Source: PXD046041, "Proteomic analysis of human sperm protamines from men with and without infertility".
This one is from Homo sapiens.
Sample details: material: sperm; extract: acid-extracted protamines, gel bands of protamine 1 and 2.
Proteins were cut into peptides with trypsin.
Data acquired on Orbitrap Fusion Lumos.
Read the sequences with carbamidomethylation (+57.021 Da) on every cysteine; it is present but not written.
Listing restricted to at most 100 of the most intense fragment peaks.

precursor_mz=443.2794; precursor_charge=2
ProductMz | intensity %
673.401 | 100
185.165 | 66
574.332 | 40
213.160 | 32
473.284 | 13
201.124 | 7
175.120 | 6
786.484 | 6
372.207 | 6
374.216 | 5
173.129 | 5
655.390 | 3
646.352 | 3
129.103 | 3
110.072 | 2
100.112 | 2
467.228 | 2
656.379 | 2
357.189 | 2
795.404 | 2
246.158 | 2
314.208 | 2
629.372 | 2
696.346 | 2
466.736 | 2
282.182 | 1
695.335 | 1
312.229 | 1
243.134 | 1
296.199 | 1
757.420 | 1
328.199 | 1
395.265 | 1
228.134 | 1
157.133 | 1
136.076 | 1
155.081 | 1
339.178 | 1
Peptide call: VIVTVQAR (confidence 0.99)
Modified residues: none | Formula: C39H72N12O11 | Monoisotopic mass: 884.5444 Da | Precursor error: -0.1 ppm | Matched intensity: 89% | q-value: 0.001 | Protein match: V-set and immunoglobulin domain-containing protein 8 (VSIG8, P0DPA2) | Order not shown by the fragments: none
Assigned peaks: y1 175.12; y2 246.16; y3 374.22; y4 473.28; y5 574.33; y6 673.40; y7 786.48; b2 213.16; b3 312.23; y3-NH3 357.19; y6-H2O 655.39; y6-NH3 656.38; y6-H2O++ 328.20; b4-H2O 395.27; a2 185.17; internal VT-CO 173.13; internal VT 201.12; internal VQ 228.13; internal IVT-H2O 296.20; internal IVT 314.21